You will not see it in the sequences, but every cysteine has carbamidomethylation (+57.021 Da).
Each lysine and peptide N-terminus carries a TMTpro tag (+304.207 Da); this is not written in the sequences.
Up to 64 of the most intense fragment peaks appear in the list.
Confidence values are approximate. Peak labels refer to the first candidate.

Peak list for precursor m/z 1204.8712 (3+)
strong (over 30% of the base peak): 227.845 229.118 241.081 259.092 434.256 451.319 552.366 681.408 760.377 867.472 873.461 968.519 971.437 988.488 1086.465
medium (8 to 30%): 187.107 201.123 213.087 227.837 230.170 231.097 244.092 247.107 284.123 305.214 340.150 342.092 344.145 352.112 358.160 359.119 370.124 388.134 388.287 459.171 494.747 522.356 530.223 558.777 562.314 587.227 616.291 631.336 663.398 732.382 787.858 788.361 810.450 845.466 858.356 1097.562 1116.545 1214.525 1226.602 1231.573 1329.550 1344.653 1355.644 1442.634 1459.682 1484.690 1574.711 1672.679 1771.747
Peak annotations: 201.123 (internal LD-CO) | 213.087 (internal ET-H2O) | 229.118 (internal LD) | 231.097 (internal ET) | 241.081 (internal EE-H2O) | 244.092 (internal DQ) | 259.092 (internal EE) | 305.214 (tag ion) | 340.150 (internal ELD-H2O) | 344.145 (internal DLD) | 358.160 (internal ELD) | 359.119 (internal DQD) | 370.124 (internal EEE-H2O) | 388.134 (internal EEE) | 434.256 (b1) | 451.319 (y1) | 459.171 (internal DLDD) | 552.366 (y2) | 562.314 (b2) | 631.336 (b3-H3PO4) | 663.398 (y3-H2O) | 681.408 (y3) | 760.377 (b4-H3PO4) | 810.450 (y4) | 858.356 (b4) | 867.472 (y5) | 873.461 (b5-H3PO4) | 968.519 (y6) | 971.437 (b5) | 988.488 (b6-H3PO4) | 1086.465 (b6) | 1097.562 (y7) | 1116.545 (b7-H3PO4) | 1214.525 (b7) | 1226.602 (y8) | 1231.573 (b8-H3PO4) | 1329.550 (b8) | 1344.653 (b9-H3PO4) | 1355.644 (y9) | 1442.634 (b9) | 1459.682 (b10-H3PO4) | 1484.690 (y10) | 1574.711 (b11-H3PO4) | 1672.679 (b11) | 1771.747 (b12)
Shortlist:
#1 EQS(+79.97)ELDQDLDDVEEVEEEETGEETK (prob. 99%)
PTMs: phosphorylation on S3
Molecular formula: C133[13C]14H233N30[15N]4O68P
Error: +0.3 ppm
Bond coverage: 20 of 24
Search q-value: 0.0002
Residues whose order the peaks leave open: S3-E4, E13-V15

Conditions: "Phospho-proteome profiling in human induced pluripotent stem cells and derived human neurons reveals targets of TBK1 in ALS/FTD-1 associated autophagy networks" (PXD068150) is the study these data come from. Species: Homo sapiens. Experimental condition: method: TMTpro 18-plex, Orbitrap HCD MS2. Protease used: trypsin. Ions fragmented via HCD.